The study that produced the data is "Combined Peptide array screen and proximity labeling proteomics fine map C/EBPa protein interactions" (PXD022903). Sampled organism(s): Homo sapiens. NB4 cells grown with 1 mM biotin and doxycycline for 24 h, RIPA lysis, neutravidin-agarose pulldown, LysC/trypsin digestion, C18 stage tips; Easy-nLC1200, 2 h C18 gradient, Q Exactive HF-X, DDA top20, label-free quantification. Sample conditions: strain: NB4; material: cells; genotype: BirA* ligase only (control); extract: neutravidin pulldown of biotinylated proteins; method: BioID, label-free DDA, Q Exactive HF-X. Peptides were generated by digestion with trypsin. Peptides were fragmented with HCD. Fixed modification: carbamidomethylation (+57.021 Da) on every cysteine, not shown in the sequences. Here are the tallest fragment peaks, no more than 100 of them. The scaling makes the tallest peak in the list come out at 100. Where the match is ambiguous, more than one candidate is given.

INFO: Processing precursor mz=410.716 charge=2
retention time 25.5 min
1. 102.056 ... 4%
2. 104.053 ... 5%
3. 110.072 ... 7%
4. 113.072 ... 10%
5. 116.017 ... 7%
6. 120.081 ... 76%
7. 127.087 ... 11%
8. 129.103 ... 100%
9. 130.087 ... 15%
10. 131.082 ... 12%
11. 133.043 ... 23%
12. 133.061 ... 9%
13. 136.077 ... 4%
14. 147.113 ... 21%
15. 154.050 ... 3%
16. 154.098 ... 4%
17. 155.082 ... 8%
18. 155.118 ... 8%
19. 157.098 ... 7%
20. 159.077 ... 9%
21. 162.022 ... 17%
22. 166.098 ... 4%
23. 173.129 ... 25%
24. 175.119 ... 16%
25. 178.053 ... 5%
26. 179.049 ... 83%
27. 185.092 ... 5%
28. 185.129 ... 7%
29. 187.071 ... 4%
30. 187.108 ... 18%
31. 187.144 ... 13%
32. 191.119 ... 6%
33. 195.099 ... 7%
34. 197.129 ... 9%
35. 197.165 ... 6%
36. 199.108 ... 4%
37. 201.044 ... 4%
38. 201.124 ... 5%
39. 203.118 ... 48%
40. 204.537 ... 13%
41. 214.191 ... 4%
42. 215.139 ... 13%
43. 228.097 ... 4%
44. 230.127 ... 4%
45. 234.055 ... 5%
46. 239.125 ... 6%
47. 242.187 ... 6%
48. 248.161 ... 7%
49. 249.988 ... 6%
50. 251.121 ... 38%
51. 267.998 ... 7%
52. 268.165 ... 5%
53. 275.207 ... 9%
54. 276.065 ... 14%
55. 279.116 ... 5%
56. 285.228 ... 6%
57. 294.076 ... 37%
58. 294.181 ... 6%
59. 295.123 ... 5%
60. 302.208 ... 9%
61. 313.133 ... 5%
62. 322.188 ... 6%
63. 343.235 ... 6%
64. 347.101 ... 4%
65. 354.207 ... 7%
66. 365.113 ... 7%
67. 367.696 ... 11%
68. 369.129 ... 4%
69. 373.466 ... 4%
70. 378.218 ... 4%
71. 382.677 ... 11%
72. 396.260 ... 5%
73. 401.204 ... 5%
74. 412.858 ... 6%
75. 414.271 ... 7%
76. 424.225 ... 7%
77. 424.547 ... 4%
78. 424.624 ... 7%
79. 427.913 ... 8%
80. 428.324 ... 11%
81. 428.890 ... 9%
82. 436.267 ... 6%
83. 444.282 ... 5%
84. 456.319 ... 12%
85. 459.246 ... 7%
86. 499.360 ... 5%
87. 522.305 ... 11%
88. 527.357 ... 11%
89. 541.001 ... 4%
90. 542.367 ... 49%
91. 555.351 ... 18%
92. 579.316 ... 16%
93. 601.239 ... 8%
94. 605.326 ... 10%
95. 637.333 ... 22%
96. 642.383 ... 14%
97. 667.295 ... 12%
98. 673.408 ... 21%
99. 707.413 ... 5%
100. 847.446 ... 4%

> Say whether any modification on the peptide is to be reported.
No, none.

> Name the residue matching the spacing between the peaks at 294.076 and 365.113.
Peak-to-peak difference 71.037; matches alanine (A), residue mass 71.037.

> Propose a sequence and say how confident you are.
{"KITIADC": "95%"}

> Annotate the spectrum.
Imm-C(cam) (133.043), y1 (179.049), a2 (214.191), b2 (242.187), y2-H2O (276.065), y2 (294.076), b3 (343.235), y3-H2O (347.101), y3 (365.113), a4 (428.324), b4 (456.319), a5 (499.360), b5 (527.357), b6 (642.383)

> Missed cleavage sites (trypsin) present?
The missed-cleavage count is 1, with no cut after K1.

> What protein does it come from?
Peptidyl-prolyl cis-trans isomerase A-like 4F (PPIAL4F, P0DN26), residues 155 to 161 (shared; other genes: 6).

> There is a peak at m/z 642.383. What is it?
The ion b6 accounts for m/z 642.383: the first 6 residues (KITIAD), charge 1+.

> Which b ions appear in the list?
b2, b3, b4, b5 and b6.